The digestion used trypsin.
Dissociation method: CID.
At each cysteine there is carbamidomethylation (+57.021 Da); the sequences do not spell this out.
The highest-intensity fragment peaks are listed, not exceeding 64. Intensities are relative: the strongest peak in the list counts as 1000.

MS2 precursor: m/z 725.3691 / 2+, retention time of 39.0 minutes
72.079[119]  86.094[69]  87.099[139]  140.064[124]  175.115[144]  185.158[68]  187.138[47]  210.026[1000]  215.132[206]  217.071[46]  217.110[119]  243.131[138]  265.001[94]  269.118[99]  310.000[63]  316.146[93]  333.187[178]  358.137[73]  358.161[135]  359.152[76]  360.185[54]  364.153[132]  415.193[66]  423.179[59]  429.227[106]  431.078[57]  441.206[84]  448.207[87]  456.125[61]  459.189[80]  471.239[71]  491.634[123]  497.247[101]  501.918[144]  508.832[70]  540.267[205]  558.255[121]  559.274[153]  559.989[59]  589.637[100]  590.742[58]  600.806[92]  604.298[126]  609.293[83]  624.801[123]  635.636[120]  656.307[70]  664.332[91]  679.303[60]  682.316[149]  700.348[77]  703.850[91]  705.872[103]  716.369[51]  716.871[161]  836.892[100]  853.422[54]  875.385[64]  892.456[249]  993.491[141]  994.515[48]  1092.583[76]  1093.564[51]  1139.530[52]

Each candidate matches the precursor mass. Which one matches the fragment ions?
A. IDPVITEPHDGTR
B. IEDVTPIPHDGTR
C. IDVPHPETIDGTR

The answer is B, IEDVTPIPHDGTR.

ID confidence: secure, 99%
Fragment ions: 175.12 = y1; 333.19 = y3; 448.21 = y4; 682.32 = y6; 892.46 = y8; 993.49 = y9; 497.25 = y9(2+); 1092.58 = y10; 604.30 = y11(2+); 243.13 = b2; 358.16 = b3; 559.27 = b10(2+); 540.27 = b5-18; 215.13 = a2; 716.37 = prec-18(2+); 716.87 = prec-17(2+); 316.15 = internal DVT; 72.08 = imm V; 86.09 = imm L/I